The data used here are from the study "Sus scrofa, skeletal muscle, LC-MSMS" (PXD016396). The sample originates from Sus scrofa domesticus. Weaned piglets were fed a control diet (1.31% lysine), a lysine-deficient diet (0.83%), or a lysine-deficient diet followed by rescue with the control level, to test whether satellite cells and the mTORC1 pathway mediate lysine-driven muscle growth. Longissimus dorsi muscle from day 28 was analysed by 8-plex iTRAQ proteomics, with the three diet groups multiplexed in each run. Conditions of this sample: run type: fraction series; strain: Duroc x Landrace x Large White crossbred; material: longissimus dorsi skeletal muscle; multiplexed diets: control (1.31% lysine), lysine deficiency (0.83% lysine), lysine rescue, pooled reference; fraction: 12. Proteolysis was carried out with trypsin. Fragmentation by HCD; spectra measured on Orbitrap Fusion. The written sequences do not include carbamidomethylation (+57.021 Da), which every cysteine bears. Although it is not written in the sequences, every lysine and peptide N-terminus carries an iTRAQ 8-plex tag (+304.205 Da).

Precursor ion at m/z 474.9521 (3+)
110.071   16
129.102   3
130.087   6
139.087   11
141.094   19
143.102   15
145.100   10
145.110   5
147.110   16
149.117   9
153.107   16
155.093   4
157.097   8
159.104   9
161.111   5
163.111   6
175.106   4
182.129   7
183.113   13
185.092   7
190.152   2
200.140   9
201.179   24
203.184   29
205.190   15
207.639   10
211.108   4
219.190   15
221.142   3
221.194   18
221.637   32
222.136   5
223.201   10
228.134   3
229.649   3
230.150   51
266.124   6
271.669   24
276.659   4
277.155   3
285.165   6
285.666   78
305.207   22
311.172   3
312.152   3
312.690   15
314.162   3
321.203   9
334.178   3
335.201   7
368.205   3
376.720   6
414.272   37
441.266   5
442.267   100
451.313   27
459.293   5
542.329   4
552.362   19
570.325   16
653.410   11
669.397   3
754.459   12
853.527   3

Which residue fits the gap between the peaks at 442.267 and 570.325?
Observed 128.058, residue mass 128.059, matched to glutamine (Q).

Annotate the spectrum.
451.31,y1
552.36,y2
653.41,y3
754.46,y4
853.53,y5
442.27,b1
221.64,b1^2+
570.33,b2
285.67,b2^2+
669.40,b3
335.20,b3^2+
276.66,b2-H2O^2+
277.16,b2-NH3^2+
376.72,b4-H2O^2+
414.27,a1
542.33,a2
200.14,internal-QV-CO
228.13,internal-QV
110.07,imm. H

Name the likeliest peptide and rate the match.
HQVTTTK
Confidence in the match: secure, 98%
Lower-ranked matches: none

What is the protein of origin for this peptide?
Titin (A0A480SN35), residues 27382 to 27388 (other genes whose proteins hold it: 18).

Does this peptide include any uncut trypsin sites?
No missed cleavages.

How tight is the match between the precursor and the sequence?
Calculation gives m/z 474.9557, hence an error of -7.5 ppm.